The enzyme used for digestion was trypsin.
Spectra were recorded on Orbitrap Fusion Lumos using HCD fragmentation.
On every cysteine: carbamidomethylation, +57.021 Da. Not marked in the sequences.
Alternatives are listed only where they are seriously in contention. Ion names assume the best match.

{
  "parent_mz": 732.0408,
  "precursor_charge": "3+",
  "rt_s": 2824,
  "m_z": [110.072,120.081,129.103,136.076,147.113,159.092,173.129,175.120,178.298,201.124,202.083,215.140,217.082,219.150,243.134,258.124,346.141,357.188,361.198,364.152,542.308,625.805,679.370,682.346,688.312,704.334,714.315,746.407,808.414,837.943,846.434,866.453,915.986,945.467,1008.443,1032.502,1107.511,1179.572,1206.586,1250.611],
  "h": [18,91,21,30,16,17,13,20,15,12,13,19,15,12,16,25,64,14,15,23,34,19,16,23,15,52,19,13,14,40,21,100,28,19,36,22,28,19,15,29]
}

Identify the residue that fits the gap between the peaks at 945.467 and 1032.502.
The observed gap, 87.035, agrees with the residue mass of serine (S), 87.032.

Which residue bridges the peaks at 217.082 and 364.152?
The gap is 147.070, which matches phenylalanine (F), residue mass 147.068.

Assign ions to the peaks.
y(1) +R	175.120
y(6)	542.308
y(7) +H	679.370
y(8) +E	808.414
y(9) +H	945.467
y(10) +S	1032.502
y(11) +F	1179.572
y(12) +A	1250.611
y(12)++	625.805
y(13)++ +I	682.346
y(16)++ +PTL	837.943
y(17)++ +G	866.453
y(18)++ +V	915.986
b(2) +DT	217.082
b(3) +F	364.152
b(3)-H2O	346.141
TL internal	215.140
immonium H	110.072
immonium F	120.081

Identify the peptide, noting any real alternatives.
1) DTFVGPTLIAFSHEHPGAAAR: very strong, 99%

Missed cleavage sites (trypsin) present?
No missed cleavages.

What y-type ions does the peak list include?
y1, y6, y7, y8, y9, y10, y11, y12, y13, y16, y17 and y18.